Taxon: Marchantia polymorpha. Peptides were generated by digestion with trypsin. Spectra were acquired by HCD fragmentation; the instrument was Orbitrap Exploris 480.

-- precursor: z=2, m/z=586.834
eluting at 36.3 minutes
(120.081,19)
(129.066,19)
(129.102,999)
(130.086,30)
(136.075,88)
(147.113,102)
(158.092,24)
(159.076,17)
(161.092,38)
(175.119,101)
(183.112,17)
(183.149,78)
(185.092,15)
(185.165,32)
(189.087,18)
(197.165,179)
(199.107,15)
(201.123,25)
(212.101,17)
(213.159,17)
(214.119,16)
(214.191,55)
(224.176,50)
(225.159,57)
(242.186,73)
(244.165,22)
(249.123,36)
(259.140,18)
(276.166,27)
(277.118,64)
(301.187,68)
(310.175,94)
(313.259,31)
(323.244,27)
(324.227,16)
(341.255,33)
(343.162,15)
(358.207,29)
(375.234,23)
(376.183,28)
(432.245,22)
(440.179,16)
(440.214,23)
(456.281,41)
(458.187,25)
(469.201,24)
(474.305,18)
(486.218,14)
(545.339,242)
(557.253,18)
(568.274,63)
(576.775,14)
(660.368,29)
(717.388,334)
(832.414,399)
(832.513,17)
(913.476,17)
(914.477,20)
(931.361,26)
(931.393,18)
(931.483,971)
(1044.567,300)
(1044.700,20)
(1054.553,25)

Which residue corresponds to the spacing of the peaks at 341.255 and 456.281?
The interval measures 115.026 and matches aspartate (D), residue mass 115.027.

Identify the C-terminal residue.
R, that is, arginine.

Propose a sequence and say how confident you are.
  KIVDGDAVVTR - firm, 99%

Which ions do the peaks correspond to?
y1-NH3 158.092
y1 175.119
VT-H2O internal 183.112
IV-CO internal 185.165
VT internal 201.123
IV internal 213.159
a2 214.191
b2-H2O 224.176
b2-NH3 225.159
b2 242.186
y2-NH3 259.140
y2 276.166
a3 313.259
b3-H2O 323.244
b3-NH3 324.227
b3 341.255
GDAV internal 343.162
y3-NH3 358.207
y3 375.234
b4 456.281
y4 474.305
y5 545.339
y6 660.368
y7 717.388
y8 832.414
y9-H2O 913.476
y9 931.483
y10 1044.567